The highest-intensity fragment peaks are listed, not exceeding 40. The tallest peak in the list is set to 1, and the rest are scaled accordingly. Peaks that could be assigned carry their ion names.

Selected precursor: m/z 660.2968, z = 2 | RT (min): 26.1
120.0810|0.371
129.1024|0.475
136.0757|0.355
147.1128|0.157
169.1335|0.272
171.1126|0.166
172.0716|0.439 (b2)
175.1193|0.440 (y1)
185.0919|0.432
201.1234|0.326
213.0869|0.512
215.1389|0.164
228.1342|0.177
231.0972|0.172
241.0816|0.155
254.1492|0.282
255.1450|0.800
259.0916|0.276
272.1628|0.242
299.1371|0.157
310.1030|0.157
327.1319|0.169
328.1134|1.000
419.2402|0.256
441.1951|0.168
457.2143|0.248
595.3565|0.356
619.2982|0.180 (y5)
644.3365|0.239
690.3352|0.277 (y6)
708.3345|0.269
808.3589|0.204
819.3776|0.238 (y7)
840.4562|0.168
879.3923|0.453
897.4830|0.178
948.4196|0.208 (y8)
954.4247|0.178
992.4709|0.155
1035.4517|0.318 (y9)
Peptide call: GNLSEEAANQMR 90%
Mods: none | Molecular formula: C51H86N18O21S | Calculated mass: 1318.5936 Da | Intensity explained: 18% | Backbone bonds with an ion: 7 of 11 | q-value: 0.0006 | Protein match: Oxygen-dependent coproporphyrinogen-III oxidase, mitochondrial (Cpox, P36552) | Taxon: Mus musculus | Precursor neutral mass: 1318.579 Da | Specificity: one end was not made by the enzyme

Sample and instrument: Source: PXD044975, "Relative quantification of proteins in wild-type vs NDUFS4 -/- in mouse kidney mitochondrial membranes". Taxon: Mus musculus. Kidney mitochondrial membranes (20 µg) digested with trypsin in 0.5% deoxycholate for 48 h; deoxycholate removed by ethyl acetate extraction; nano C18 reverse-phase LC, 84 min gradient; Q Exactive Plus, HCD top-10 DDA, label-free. Recorded for this sample: material: kidney mitochondrial membranes; genotype: Ndufs4 knockout (-/-); health: Leigh syndrome model; time: age 4-5 weeks. The peptides result from digestion with trypsin. Fragmentation mode: HCD.